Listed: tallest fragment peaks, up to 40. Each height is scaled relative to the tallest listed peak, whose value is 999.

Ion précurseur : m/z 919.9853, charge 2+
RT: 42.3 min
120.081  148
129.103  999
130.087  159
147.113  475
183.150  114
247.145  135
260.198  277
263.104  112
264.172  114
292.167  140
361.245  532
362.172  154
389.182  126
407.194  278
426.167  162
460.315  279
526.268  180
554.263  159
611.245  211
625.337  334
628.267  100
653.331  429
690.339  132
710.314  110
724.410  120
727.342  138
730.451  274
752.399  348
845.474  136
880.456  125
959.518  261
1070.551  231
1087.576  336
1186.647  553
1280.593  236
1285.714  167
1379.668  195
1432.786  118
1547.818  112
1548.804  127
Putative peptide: KYDFVVQNDGNVVTLK [confident, 99%]
Modifications: none | Formula: C83H131N21O26 | Theoretical neutral mass: 1837.9574 Da | Error: -0.7 ppm | Explained intensity: 91% | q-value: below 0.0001 | Neutral mass: 1837.956 Da
Assignments: 129.103: y1-H2O, 1186.647: y11, 361.245: y3, 147.113: y1, 653.331: b5, 752.399: b6, 1087.576: y10, 625.337: a5, 460.315: y4, 407.194: b3, 260.198: y2, 730.451: y7, 959.518: y9, 1280.593: b11, 1070.551: y10-NH3, 1379.668: b12, 526.268: a4, 1285.714: y12, 426.167: internal YDF, 130.087: y1-NH3, 554.263: b4, 362.172: internal DFV, 120.081: Imm-F, 292.167: b2, 845.474: y8, 247.145: internal FV, 690.339: b12^2+, 389.182: b3-H2O, 880.456: b7, 724.410: a6, 1432.786: y13, 264.172: a2, 263.104: internal DF, 1547.818: y14

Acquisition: The proteins were cleaved with trypsin. Method used for fragmentation: HCD.